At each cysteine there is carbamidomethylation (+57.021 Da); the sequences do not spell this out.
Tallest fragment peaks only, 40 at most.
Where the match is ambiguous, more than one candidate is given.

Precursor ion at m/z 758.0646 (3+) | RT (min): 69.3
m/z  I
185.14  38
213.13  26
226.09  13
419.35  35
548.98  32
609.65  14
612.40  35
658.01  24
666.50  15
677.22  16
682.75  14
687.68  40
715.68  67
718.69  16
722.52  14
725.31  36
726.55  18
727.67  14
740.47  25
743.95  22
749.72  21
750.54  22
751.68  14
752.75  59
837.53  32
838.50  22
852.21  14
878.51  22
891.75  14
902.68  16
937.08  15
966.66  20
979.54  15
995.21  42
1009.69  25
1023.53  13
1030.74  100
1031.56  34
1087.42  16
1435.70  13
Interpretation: VLAGQTLDINMAGEPKPDRPK + a sodium ion in place of a proton (+21.982 Da) (site open)
Confidence in the match: fairly high, 90%
Protein's organism: Homo sapiens; Measured neutral mass: 2271.172 Da
Annotation:
* 185.14 = a2
* 213.13 = b2
* 226.09 = y2-H2O
* 419.35 = y7++
* 612.40 = y5
* 666.50 = b7-NH3
* 677.22 = b19+++
* 687.68 = y19+++
* 718.69 = b14++ or y13-NH3++
* 722.52 = y6-H2O
* 725.31 = y20+++
* 740.47 = y6
* 837.53 = y7
* 838.50 = y7 M+1
* 852.21 = y15++
* 902.68 = y16++
* 937.08 = b18++
* 966.66 = y8 or y17++
* 995.21 = y18++
* 1023.53 = y9
* 1030.74 = y19++
* 1087.42 = y20++
* 1435.70 = b14

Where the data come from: The sample was taken from Homo sapiens. enzyme=trypsin. MS2 spectra: HCD, acquired on Orbitrap Fusion Lumos. MS2 resolution: low (0.5 m/z tolerance).